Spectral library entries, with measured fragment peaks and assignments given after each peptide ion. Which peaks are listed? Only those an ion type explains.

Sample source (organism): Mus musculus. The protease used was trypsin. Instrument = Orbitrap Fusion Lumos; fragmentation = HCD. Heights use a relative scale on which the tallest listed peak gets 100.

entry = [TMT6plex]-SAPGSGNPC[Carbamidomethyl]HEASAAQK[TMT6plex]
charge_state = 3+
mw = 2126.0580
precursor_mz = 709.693
m/z               RelativeIntensity ion
=====================================================
230.170           28                tag ion
267.109           11                HE internal
317.202           14                b1
376.276           24                y1
388.239           35                b2
504.334           24                y2
535.793           8                 y8++
536.295           10                y8++ isotope
542.314           9                 b4
575.371           36                y3
597.780           8                 b10++
629.345           12                b5
646.409           27                y4
662.301           17                b11++
662.802           27                b11++ isotope
686.367           25                b6
704.024           7                 parent-NH3+++
733.440           47                y5
772.415           12                a7
800.410           100               b7
804.478           67                y6
933.520           37                y7
1029.499          14                a9
1057.493          30                b9
1058.497          31                b9 isotope
1070.579          18                y8
1071.581          19                y8 isotope
//
ID confidence: very high, 99%

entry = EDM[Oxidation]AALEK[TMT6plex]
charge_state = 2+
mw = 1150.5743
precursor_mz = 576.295
m/z               RelativeIntensity ion
=====================================================
191.085           5                 M[Oxidation]A-CO internal
219.080           7                 M[Oxidation]A internal
227.066           4                 b2-H2O
230.170           23                tag ion
245.077           6                 b2
263.070           7                 DM[Oxidation] internal
290.117           5                 M[Oxidation]AA internal
328.114           5                 b3-CH4SO
334.107           6                 DM[Oxidation]A internal
374.102           98                b3-H2O
376.276           55                y1
392.112           15                b3
445.139           19                b4-H2O
463.150           4                 b4
470.188           6                 b5-CH4SO
487.308           10                y2-H2O
505.318           82                y2
516.176           3                 b5-H2O
618.402           100               y3
689.439           68                y4
760.476           38                y5
//
ID confidence: very high, 99%

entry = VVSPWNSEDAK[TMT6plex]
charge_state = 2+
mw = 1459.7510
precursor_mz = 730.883
m/z               RelativeIntensity ion
=====================================================
157.097           12                SP-CO internal
159.092           29                W immonium
171.149           21                a2
185.092           9                 SP internal
199.144           13                b2
230.170           17                tag ion
256.144           33                PW-CO internal
284.139           36                PW internal
301.130           5                 WN internal
371.171           10                SPW internal
376.276           37                y1
398.182           14                PWN internal
447.313           73                y2
485.214           8                 SPWN internal
562.340           49                y3
579.785           7                 y8-NH3++
588.299           13                y8++
673.372           8                 y4-H2O
691.382           35                y4
760.404           8                 y5-H2O
778.414           78                y5
874.446           9                 y6-H2O
875.430           26                y6-NH3
892.457           100               y6
1061.509          10                y7-NH3
1078.536          36                y7
1175.588          20                y8
1262.619          11                y9
//
ID confidence: very high, 99%

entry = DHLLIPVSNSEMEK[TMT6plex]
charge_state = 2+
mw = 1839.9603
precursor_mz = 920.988
m/z               RelativeIntensity ion
=====================================================
225.098           6                 a2
230.170           21                tag ion
235.083           3                 b2-H2O
251.150           2                 HL internal
253.093           71                b2
348.166           9                 b3-H2O
366.177           100               b3
376.276           20                y1
451.266           7                 a4
461.250           5                 b4-H2O
479.261           33                b4
505.318           7                 y2
564.349           3                 a5
592.344           4                 b5
636.358           12                y3
765.401           4                 y4
852.432           8                 y5
966.475           5                 y6
1035.495          2                 y7-H2O
1053.507          15                y7
1152.577          4                 y8
1231.617          7                 y9-H2O
1232.603          5                 y9-NH3
1249.628          82                y9
1362.711          10                y10
1475.794          3                 y11
//
ID confidence: very high, 99%

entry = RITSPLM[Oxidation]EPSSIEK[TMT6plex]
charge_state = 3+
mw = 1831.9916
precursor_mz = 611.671
m/z               RelativeIntensity ion
=====================================================
157.097           6                 SP-CO internal
185.092           7                 SP internal
230.170           17                tag ion
259.075           6                 M[Oxidation]E-H2O internal
277.085           10                M[Oxidation]E internal
278.166           5                 b5++
376.276           49                y1
408.226           8                 b7++
430.277           6                 a4
440.262           9                 b4-H2O
445.263           8                 y6++
458.272           35                b4
487.308           12                y2-H2O
505.318           100               y2
618.402           31                y3
640.414           39                a6
668.409           89                b6
705.434           46                y4
751.446           13                b7-CH4SO
774.455           6                 y5-H2O
792.466           44                y5
815.444           19                b7
871.508           6                 y6-H2O
880.488           29                b8-CH4SO
889.519           54                y6
916.492           26                a8
944.486           44                b8
1000.552          7                 y7-H2O
1018.561          7                 y7
1197.592          8                 b11-H2O
//
ID confidence: very high, 99%